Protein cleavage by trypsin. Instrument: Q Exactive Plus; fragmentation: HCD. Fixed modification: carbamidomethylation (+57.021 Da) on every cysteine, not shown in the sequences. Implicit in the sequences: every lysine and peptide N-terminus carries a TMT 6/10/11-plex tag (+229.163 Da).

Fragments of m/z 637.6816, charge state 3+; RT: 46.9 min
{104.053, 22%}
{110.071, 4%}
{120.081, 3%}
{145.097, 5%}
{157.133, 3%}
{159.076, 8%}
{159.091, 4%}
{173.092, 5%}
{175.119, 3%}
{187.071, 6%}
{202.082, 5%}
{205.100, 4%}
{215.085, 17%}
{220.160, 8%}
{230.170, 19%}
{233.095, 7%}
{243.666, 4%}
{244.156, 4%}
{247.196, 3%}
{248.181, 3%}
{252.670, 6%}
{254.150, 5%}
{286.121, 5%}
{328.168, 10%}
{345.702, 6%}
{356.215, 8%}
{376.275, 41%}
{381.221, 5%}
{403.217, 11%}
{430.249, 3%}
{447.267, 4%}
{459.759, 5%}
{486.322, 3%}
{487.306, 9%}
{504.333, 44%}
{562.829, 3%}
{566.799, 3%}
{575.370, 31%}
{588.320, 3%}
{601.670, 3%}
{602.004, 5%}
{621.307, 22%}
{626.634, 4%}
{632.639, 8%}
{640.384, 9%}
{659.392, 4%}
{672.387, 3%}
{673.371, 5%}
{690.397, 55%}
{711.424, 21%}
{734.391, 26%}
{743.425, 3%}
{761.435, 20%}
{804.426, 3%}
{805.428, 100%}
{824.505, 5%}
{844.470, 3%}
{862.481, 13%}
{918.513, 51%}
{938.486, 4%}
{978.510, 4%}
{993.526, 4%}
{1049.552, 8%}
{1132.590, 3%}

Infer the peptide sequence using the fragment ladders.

The neutral mass of the precursor (m/z 637.6816, 3+) is 1910.023 Da.

With water plus a proton (19.018) as the starting point, the y ladder from the C-terminus reads:
y1 376.275: +357.257 = K(+229.16)
y2 504.333: +128.058 = Q
y3 575.370: +71.037 = A
y4 690.397: +115.027 = a gap consistent with D
y5 761.435: +71.038 = A
y6 862.481: +101.046 = T
y7 993.526: +131.045 = M
Last y -> MH+ (whole peptide): 917.50 = unidentified residues

b series from the N-terminal end, starting value H+ (1.007):
b? 621.307: +620.300 = unidentified residues
b? 734.391: +113.084 = L/I
b? 805.428: +71.037 = A
b? 918.513: +113.085 = L/I
b? 1049.552: +131.039 = M

Together the steps give <gap 620.300>LALMTA<gap 115.027>AQK, with each open stretch written as its mass. I and L are not distinguished.

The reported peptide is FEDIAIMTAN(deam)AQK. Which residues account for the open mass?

620.300: (tmt)-FED, 620.301 by calculation
115.027: N(deam), 115.027 by calculation
Total: 1910.022 Da calculated, 1910.023 Da from the precursor.

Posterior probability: 99%
Peaks accounted for:
376.275: y1 +K
504.333: y2 +Q
252.670: y2++
575.370: y3 +A
690.397: y4 +N(deam)
345.702: y4++
761.435: y5 +A
381.221: y5++
862.481: y6 +T
993.526: y7 +M
621.307: b3 +FED
734.391: b4 +I
805.428: b5 +A
918.513: b6 +I
1049.552: b7 +M
486.322: y2-H2O
487.306: y2-NH3
244.156: y2-NH3++
672.387: y4-H2O
673.371: y4-NH3
844.470: y6-H2O
1132.590: b8-H2O
145.097: internal TA-CO
159.076: internal AN(deam)-CO
173.092: internal TA
187.071: internal AN(deam)
205.100: internal MT-CO
215.085: internal MT-H2O
233.095: internal MT
104.053: imm(M)
120.081: imm(F)
230.170: intact tag